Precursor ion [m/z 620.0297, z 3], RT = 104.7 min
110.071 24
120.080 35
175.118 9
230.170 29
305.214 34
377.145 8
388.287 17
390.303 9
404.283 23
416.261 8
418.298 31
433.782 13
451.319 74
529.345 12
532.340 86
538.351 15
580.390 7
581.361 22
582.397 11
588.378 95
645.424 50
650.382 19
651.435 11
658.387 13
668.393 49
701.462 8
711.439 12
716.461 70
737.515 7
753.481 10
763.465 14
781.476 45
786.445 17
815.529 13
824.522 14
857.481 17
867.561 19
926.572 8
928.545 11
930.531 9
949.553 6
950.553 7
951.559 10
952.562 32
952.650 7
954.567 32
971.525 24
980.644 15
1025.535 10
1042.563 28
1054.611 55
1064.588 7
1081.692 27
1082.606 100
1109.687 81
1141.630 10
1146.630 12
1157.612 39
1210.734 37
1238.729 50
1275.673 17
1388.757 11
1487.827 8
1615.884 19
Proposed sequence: (tmtpro)-LYSLFNDIHK(tmtpro) [0.99]
Modified residues: a TMTpro tag on the N-terminus and a TMTpro tag on K10 | Chemical formula: C75[13C]14H138N16[15N]4O22 | Monoisotopic mass: 1857.0646 Da | Precursor error: +1.5 ppm | Cleavages seen: 8 of 9 | From protein: CCN family member 1 (Ccn1, P18406) | Location: 367-376 | Measured neutral mass: 1857.067 Da | Residues the ladder does not order: N6-D7
Annotated peaks: imm(H) at 110.071; imm(F) at 120.080; whole tag at 305.214; int. FND at 377.145; a1 at 390.303; b1 at 418.298; y1 at 451.319; b2 at 581.361; y2 at 588.378; b3-H2O at 650.382; b3 at 668.393; y3 at 701.462; a4 at 753.481; b4-H2O at 763.465; b4 at 781.476; b5 at 928.545; y5 at 930.531; b7 at 1157.612

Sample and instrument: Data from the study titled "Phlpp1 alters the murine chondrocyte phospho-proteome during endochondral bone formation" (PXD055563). Species of origin: Mus musculus. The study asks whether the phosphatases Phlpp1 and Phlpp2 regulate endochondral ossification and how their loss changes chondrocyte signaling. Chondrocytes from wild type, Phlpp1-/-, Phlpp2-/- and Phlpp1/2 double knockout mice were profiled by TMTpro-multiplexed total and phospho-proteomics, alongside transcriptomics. Digested with trypsin. MS used: Orbitrap Fusion Lumos.